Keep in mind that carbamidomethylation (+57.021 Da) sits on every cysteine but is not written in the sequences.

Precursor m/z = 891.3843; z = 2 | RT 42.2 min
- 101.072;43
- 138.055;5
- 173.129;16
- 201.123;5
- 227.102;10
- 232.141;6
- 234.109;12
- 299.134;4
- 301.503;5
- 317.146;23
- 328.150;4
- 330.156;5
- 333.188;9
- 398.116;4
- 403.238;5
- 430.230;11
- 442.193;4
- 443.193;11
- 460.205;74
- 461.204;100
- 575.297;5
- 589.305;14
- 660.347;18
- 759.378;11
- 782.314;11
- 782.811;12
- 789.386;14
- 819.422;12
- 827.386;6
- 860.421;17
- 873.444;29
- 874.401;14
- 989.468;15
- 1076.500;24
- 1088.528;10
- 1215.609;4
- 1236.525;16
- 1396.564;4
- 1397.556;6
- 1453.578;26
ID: SLQGCCSEAEAQQTGR - secure, 99%
Modified residues: only the fixed ones; Monoisotopic mass: 1780.7468 Da; Precursor error: +4.0 ppm; Share of listed intensity explained: 41%; Measured neutral mass: 1780.754 Da
Identified fragments: 101.07 (immonium Q) | 173.13 (a2) | 201.12 (b2) | 232.14 (y2) | 333.19 (y3) | 589.31 (y5) | 660.35 (y6) | 782.31 (y14-H2O^2) | 782.81 (y14-NH3^2) | 789.39 (y7) | 860.42 (y8) | 989.47 (y9) | 1076.50 (y10) | 1236.53 (y11) | 1396.56 (y12) | 1397.56 (y12 iso1) | 1453.58 (y13)

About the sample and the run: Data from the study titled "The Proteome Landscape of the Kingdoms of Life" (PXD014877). Digestion of the proteins employed trypsin. The spectra come from Q Exactive, and fragmentation was by HCD.